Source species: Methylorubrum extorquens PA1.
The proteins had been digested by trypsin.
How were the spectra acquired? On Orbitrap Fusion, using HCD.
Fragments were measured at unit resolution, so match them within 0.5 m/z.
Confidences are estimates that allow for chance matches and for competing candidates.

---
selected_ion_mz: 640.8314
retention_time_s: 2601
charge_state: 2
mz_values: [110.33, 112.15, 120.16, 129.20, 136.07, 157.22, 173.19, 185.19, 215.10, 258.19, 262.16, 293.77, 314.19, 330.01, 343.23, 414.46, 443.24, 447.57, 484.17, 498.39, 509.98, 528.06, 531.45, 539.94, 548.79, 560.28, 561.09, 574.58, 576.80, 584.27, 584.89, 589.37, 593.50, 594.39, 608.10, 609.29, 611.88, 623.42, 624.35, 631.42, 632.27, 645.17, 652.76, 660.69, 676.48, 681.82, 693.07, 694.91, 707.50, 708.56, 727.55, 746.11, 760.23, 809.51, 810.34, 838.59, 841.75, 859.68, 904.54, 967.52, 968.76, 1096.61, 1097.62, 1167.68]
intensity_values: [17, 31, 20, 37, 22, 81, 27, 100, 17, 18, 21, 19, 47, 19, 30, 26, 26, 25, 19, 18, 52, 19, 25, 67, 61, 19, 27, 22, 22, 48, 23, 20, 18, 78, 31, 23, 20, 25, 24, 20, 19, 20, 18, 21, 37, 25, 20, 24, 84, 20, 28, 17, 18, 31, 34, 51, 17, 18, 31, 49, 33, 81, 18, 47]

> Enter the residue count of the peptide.
A total of 11 residues.

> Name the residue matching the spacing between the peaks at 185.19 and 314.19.
It works out to 129.00, which fits glutamate (E) (residue mass 129.04).

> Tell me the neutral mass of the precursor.
Using (m/z − 1.00728) × 2, the mass is 1279.648 Da.

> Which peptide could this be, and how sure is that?
IAEEMIFGKDK
Match confidence: firm, 99%
Not ruled out: none found

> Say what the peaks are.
[(120.16, "immonium F"), (129.20, "y1-H2O"), (157.22, "a2"), (185.19, "b2"), (262.16, "y2"), (314.19, "b3"), (443.24, "b4"), (548.79, "y9++"), (584.27, "y10++"), (594.39, "y5"), (707.50, "y6"), (708.56, "y6 M+1"), (838.59, "y7"), (967.52, "y8"), (1096.61, "y9"), (1097.62, "y9 M+1"), (1167.68, "y10")]